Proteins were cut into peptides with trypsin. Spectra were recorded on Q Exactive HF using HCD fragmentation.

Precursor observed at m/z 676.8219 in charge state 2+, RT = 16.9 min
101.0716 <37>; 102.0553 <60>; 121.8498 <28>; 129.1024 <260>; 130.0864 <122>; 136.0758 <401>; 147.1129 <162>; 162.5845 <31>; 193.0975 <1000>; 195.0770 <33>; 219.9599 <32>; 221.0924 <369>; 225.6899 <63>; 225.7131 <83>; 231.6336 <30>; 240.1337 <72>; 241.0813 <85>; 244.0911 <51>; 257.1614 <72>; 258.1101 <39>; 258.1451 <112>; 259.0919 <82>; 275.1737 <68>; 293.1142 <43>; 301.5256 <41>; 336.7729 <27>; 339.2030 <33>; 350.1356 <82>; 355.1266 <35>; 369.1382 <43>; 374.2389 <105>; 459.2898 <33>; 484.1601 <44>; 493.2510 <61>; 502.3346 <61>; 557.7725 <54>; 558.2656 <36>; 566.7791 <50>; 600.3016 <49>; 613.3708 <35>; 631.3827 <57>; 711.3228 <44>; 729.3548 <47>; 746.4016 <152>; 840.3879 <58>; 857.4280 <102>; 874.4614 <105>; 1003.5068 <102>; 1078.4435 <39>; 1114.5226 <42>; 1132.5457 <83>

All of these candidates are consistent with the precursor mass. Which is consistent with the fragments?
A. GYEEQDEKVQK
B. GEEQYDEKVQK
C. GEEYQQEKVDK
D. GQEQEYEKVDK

A, which is GYEEQDEKVQK. Matched b and y ions by option: 12 for A, 6 for B, 3 for C and 1 for D.

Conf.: very high
Fragment assignments: immonium Q (101.0716); immonium E (102.0553); y1-H2O+ (129.1024); y1-NH3+ (130.0864); immonium Y (136.0758); y1+ (147.1129); a2+ (193.0975); b2+ (221.0924); internal EE-H2O (241.0813); internal QD (244.0911); y2-H2O+ (257.1614); internal EQ (258.1101); y2-NH3+ (258.1451); internal EE (259.0919); y2+ (275.1737); internal YE (293.1142); b3+ (350.1356); y3+ (374.2389); y8-H2O++ (493.2510); y4+ (502.3346); y9-H2O++ (557.7725); y9-NH3++ (558.2656); y9++ (566.7791); y5-H2O+ (613.3708); y5+ (631.3827); y6+ (746.4016); y7-NH3+ (857.4280); y7+ (874.4614); y8+ (1003.5068); y9+ (1132.5457)